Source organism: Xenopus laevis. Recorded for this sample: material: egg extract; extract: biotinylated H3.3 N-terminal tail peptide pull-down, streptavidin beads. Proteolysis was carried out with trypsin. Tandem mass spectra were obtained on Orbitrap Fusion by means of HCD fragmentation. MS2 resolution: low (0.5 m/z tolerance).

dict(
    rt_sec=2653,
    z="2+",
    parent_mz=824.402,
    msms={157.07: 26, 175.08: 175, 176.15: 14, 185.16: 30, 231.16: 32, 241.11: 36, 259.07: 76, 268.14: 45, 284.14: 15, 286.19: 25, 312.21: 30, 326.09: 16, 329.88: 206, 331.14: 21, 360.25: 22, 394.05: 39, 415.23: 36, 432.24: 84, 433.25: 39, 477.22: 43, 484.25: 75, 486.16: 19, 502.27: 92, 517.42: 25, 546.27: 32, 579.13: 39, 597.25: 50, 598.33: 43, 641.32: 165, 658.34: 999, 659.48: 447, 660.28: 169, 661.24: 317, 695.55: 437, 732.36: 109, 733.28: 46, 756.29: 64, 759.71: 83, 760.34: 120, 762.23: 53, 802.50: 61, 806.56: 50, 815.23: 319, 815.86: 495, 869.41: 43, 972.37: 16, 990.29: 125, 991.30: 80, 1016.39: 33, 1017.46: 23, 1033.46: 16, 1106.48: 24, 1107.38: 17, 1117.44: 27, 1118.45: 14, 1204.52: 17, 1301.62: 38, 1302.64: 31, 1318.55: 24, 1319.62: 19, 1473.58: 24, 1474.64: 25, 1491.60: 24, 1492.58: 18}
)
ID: EEAPSTFLDPETRR
Reliability: 0.99
Formula: C70H110N20O26
Calculated mass: 1646.7900 Da
Matched intensity: 66%
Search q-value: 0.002
Protein match: Propionyl-CoA carboxylase alpha chain, mitochondrial (pcca.L, A0A1L8HH71)
Peptide ends: one end was not made by the enzyme
Marked peaks:
  157.07 y(1)-H2O
  175.08 y(1)
  231.16 a(2)
  241.11 b(2)-H2O
  259.07 b(2)
  312.21 b(3)-H2O
  331.14 y(2)
  415.23 y(3)-NH3
  432.24 y(3)
  486.16 a(5)
  517.42 y(8) 2+
  597.25 b(6)-H2O
  641.32 y(5)-NH3
  658.34 y(5)
  659.48 y(5) isotope
  695.55 y(12) 2+
  756.29 y(6)-NH3
  760.34 y(13) 2+
  762.23 b(7)
  815.86 prec-H2O 2+
  869.41 y(7)-NH3
  972.37 b(9)-H2O
  990.29 b(9)
  991.30 b(9) isotope
  1016.39 y(8)-NH3
  1017.46 y(8)-NH3 isotope
  1033.46 y(8)
  1117.44 y(9)-NH3
  1118.45 y(9)-NH3 isotope
  1204.52 y(10)-NH3
  1301.62 y(11)-NH3
  1302.64 y(11)-NH3 isotope
  1318.55 y(11)
  1319.62 y(11) isotope
  1473.58 b(13)
  1474.64 b(13) isotope